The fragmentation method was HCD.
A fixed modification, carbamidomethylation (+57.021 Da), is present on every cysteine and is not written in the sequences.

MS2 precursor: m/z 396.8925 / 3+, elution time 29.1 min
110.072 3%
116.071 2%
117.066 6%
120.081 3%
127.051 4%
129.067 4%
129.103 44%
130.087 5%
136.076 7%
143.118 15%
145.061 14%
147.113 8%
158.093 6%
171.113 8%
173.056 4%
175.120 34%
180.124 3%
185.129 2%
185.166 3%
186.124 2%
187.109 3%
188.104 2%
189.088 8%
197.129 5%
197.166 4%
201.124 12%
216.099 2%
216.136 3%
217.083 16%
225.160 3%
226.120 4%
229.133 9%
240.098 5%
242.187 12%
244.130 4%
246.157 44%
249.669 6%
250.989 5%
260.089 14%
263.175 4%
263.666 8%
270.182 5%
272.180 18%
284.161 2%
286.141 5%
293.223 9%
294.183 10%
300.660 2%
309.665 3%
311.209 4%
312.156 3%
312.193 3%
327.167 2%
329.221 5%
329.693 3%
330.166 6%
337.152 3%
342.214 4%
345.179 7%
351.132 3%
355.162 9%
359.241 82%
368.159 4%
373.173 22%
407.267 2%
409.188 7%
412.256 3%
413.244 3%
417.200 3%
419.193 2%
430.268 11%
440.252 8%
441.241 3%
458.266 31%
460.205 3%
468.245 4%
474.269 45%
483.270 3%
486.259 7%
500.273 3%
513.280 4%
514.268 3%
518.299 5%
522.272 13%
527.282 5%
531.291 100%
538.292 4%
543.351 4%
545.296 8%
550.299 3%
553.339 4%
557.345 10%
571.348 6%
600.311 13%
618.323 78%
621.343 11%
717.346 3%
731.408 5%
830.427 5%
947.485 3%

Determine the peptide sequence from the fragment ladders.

Neutral precursor mass: 1187.656 Da, from m/z 396.8925 at charge 3+.

y ladder as read from the C-terminus, with water plus a proton (19.018) as the base:
y1 175.120: +156.102 = R
y2 246.157: +71.037 = A
y3 359.241: +113.084 = L/I
y4 474.269: +115.028 = D
y5 531.291: +57.022 = G
y6 618.323: +87.032 = S
y7 731.408: +113.085 = L/I
y9 947.485: +216.077 = a gap that could be D + T, or E + S
Whole peptide (MH+) minus the last y ion: 241.18 = a gap that could be K + L/I

For the b series, read from the N-terminus and start from a proton (1.007):
b2 242.187: +241.180 = a gap that could be K + L/I
b3 329.221: +87.034 = S
b4 458.266: +129.045 = E
b5 571.348: +113.082 = L/I
b ion 830.427: +259.079 = residues left unassigned
Delta mass, final b ion to full peptide (MH+ minus water): 340.23 = residues left unassigned

So far the sequence reads {241.180}SELSGDLAR, with masses in place of the unread parts. Mass does not tell L from I, so L stands for either.

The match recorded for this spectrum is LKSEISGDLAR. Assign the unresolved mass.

LK weighs 241.179, for the gap of 241.180.
Total: 1187.651 Da calculated, 1187.656 Da from the precursor.

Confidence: 99%
Assigned peaks:
- 117.07: int(SG-CO)
- 127.05: int(SG-H2O)
- 145.06: int(SG)
- 158.09: y1-NH3
- 173.06: int(GD)
- 175.12: y1
- 180.12: y3++
- 185.13: int(LA)
- 189.09: int(SE-CO)
- 201.12: int(IS)
- 216.14: int(KS)
- 217.08: int(SE)
- 225.16: b2-NH3
- 229.13: y2-NH3
- 242.19: b2
- 246.16: y2
- 260.09: int(SGD)
- 286.14: int(GDL)
- 300.66: y6-H2O++
- 309.67: y6++
- 311.21: b3-H2O
- 312.16: int(SEI-H2O)
- 312.19: b3-NH3
- 327.17: int(KSE-H2O)
- 329.22: b3
- 329.69: b6++
- 330.17: int(SEI)
- 342.21: y3-NH3
- 345.18: int(KSE)
- 359.24: y3
- 373.17: int(ISGD)
- 417.20: int(SEIS)
- 430.27: a4
- 440.25: b4-H2O
- 458.27: b4
- 474.27: y4
- 513.28: y5-H2O
- 514.27: y5-NH3
- 531.29: y5
- 538.29: y10++
- 543.35: a5
- 553.34: b5-H2O
- 571.35: b5
- 600.31: y6-H2O
- 618.32: y6
- 731.41: y7
- 830.43: b8
- 947.49: y9